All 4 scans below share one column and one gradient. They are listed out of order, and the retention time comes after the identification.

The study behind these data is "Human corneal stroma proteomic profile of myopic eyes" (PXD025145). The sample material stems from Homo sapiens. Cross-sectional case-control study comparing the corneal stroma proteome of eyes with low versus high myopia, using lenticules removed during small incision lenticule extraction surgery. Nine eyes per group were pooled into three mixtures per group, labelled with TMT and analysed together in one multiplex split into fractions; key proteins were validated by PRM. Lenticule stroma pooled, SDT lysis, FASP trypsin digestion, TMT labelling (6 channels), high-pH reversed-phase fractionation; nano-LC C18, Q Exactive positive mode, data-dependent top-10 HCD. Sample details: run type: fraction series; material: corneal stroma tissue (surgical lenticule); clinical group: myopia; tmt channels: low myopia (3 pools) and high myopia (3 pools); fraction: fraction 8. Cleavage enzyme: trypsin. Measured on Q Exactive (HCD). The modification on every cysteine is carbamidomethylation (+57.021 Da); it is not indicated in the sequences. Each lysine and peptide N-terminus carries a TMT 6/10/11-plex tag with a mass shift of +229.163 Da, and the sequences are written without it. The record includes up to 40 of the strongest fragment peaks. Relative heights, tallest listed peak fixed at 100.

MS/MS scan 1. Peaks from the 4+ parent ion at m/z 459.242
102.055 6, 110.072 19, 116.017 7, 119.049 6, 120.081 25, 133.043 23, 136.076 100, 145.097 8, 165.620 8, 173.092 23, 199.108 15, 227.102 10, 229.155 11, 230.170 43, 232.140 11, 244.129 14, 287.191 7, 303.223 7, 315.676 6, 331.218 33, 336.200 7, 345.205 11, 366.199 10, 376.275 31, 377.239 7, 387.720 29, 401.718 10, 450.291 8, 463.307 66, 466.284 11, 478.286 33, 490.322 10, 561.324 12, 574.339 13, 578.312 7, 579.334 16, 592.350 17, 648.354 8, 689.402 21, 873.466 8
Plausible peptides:
1) TFTCTAAYPESK - 0.99
Peak labels: imm. E = 102.06; imm. F = 120.08; imm. C(cam) = 133.04; imm. Y = 136.08; internal TA-CO = 145.10; internal TA = 173.09; internal PE-CO = 199.11; internal PE = 227.10; whole tag = 230.17; internal TAA = 244.13; a1 = 303.22; b1 = 331.22; y4-H2O++ = 336.20; y4++ = 345.21; y1 = 376.28; a2 = 450.29; y2 = 463.31; b2 = 478.29; b3-H2O = 561.32; y3-H2O = 574.34; b3 = 579.33; y3 = 592.35; y4 = 689.40
Eluted at 42.8 min

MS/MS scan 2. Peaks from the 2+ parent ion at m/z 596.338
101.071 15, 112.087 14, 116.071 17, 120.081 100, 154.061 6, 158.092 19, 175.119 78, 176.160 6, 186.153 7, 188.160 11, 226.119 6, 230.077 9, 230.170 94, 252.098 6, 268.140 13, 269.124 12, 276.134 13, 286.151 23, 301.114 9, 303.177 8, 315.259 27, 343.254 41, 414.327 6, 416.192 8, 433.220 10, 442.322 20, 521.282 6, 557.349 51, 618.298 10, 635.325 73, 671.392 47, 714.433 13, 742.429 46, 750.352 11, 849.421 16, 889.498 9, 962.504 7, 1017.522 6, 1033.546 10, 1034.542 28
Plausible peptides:
1) LVDNAFQR - 0.99
Peak labels: imm. Q = 101.07; imm. R-NH3 = 112.09; imm. F = 120.08; y1-NH3 = 158.09; y1 = 175.12; internal DN = 230.08; whole tag = 230.17; internal FQ = 276.13; y2-NH3 = 286.15; internal DNA = 301.11; y2 = 303.18; a1 = 315.26; b1 = 343.25; a2 = 414.33; y3-NH3 = 433.22; b2 = 442.32; y4 = 521.28; b3 = 557.35; y5-NH3 = 618.30; y5 = 635.33; b4 = 671.39; a5 = 714.43; b5 = 742.43; y6 = 750.35; y7 = 849.42; b6 = 889.50
Eluted at 40.8 min

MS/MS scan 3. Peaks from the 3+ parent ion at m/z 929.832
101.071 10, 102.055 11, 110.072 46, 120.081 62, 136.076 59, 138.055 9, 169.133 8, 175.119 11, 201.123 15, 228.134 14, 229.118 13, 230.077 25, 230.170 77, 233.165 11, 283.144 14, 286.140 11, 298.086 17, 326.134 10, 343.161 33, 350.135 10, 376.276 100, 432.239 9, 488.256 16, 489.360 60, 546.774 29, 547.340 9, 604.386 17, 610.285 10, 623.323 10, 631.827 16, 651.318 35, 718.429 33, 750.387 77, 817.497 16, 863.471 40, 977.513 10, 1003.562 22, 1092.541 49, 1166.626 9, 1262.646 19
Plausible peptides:
1) EEYVLNDIGVIFYGEVNDIK - 0.99
Peak labels: imm. E = 102.06; imm. F = 120.08; imm. Y = 136.08; internal DI-CO = 201.12; internal LN = 228.13; internal DI = 229.12; internal ND = 230.08; whole tag = 230.17; internal DIG = 286.14; internal LND = 343.16; internal YGE = 350.14; y1 = 376.28; b2 = 488.26; y2 = 489.36; y3 = 604.39; a3 = 623.32; b3 = 651.32; y4 = 718.43; b4 = 750.39; y5 = 817.50; b5 = 863.47; b6 = 977.51; y7 = 1003.56; b7 = 1092.54; y8 = 1166.63; b9 = 1262.65
Eluted at 85.9 min

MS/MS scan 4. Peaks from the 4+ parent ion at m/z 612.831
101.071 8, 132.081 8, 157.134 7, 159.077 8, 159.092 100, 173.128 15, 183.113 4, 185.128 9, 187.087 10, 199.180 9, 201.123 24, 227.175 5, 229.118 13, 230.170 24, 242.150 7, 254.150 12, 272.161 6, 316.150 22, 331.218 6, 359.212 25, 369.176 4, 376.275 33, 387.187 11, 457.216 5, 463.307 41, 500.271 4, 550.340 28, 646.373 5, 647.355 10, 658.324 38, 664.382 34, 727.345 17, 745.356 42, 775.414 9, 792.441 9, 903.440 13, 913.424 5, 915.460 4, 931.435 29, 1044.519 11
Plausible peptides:
1) EPSDSWLIASLDLQNSSK - 0.99
Peak labels: imm. Q = 101.07; internal IA-CO = 157.13; internal AS = 159.08; imm. W = 159.09; internal SL-CO = 173.13; internal SL-H2O = 183.11; internal IA = 185.13; internal LI-CO = 199.18; internal SL = 201.12; internal LI = 227.18; internal LD = 229.12; whole tag = 230.17; internal LQ = 242.15; internal IAS-H2O = 254.15; internal IAS = 272.16; internal SLD = 316.15; a1 = 331.22; b1 = 359.21; y1 = 376.28; internal ASLD = 387.19; y2 = 463.31; y3 = 550.34; y4-H2O = 646.37; y4-NH3 = 647.36; b4 = 658.32; y4 = 664.38; b5-H2O = 727.35; b5 = 745.36; y5-NH3 = 775.41; y5 = 792.44; a6 = 903.44; b6-H2O = 913.42; b6 = 931.44; b7 = 1044.52
Eluted at 80.0 min